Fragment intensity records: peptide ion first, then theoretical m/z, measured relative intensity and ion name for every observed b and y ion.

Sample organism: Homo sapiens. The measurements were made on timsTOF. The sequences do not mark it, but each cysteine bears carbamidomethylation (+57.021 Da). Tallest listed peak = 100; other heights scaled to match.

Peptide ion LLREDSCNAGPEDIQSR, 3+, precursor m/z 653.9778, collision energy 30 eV
422.712, 48 y7^2
451.222, 100 y8^2
486.741, 53 y9^2
530.248, 48 b9^2
607.285, 43 b11^2
618.321, 13 y5
747.363, 26 y6
844.416, 58 y7
874.409, 51 b7
901.437, 15 y8
988.452, 32 b8
1059.489, 24 b9

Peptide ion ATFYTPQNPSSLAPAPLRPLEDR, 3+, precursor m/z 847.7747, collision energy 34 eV
320.160, 20 b3
419.188, 10 y3
483.224, 19 b4
498.285, 17 y8^2
582.330, 21 y10^2
584.271, 57 b5
617.849, 4 y11^2
629.325, 10 y5
681.324, 8 b6
785.426, 20 y6
809.383, 5 b7
809.949, 28 y15^2
866.971, 27 y16^2
923.426, 24 b8
931.000, 13 y17^2
979.526, 100 y18^2
1020.479, 17 b9
1030.050, 55 y19^2
1111.582, 14 y20^2
1184.103, 17 b22^2
1185.116, 17 y21^2
1307.627, 7 b12

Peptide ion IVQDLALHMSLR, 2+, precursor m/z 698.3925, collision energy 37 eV
341.218, 41 b3
456.245, 50 b4
569.329, 44 b5
640.366, 67 b6
643.334, 68 y5
756.419, 87 y6
827.456, 100 y7
890.509, 83 b8
940.540, 50 y8
1055.567, 50 y9
1183.625, 37 y10

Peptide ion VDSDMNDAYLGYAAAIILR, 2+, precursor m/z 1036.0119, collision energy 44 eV
288.203, 100 y2
302.135, 25 b3
401.287, 67 y3
417.162, 43 b4
514.371, 45 y4
548.202, 70 b5
585.408, 41 y5
656.445, 34 y6
662.245, 27 b6
727.482, 45 y7
777.272, 47 b7
848.309, 50 b8
890.546, 23 y8
947.567, 79 y9
1011.372, 42 b9
1060.651, 57 y10
1124.456, 24 b10
1181.478, 37 b11
1223.715, 25 y11
1294.752, 17 y12
1344.541, 22 b12
1557.653, 25 b15
1654.862, 51 y15
1670.737, 15 b16

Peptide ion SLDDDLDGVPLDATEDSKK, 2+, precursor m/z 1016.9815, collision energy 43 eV
362.240, 76 y3
431.177, 84 b4
546.204, 32 b5
707.357, 58 y6
774.315, 100 b7
778.394, 77 y7
831.337, 57 b8
930.405, 66 b9
1006.505, 51 y9
1103.558, 65 y10
1259.648, 37 y12
1374.675, 35 y13